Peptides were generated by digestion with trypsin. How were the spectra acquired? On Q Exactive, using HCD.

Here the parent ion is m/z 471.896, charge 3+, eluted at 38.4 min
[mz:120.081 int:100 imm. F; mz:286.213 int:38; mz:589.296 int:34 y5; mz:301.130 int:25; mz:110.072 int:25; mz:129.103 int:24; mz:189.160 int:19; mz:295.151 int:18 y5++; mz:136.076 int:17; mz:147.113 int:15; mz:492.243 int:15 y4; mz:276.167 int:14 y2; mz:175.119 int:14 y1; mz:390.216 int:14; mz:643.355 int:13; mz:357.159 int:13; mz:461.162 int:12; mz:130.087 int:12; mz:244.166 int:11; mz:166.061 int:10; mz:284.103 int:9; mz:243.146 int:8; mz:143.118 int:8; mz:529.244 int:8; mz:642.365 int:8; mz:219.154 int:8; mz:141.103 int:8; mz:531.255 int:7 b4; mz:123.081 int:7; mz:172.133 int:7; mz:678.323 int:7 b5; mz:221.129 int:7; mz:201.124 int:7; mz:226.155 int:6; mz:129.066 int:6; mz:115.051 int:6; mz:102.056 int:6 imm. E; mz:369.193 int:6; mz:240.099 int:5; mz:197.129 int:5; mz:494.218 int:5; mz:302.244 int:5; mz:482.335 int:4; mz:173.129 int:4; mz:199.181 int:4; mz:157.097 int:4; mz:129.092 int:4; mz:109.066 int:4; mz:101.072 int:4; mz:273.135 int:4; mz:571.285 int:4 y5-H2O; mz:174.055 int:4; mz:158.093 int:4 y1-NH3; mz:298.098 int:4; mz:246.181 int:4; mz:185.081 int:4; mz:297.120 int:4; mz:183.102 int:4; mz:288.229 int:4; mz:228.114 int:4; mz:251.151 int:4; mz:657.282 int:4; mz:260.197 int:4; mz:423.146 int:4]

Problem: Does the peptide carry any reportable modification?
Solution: Yes. On the peptide: a diglycine remnant of ubiquitin on K1.

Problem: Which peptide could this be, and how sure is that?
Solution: {"K(+114.04)SNSFFPSETR": "almost certain, 99%"}

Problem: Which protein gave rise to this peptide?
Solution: Dual specificity tyrosine-phosphorylation-regulated kinase 4 (DYRK4, Q9NR20), residues 417 to 427.

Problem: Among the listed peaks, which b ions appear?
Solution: b4 and b5.

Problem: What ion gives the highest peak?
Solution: Identity of m/z 120.081: imm. F - the immonium ion of phenylalanine.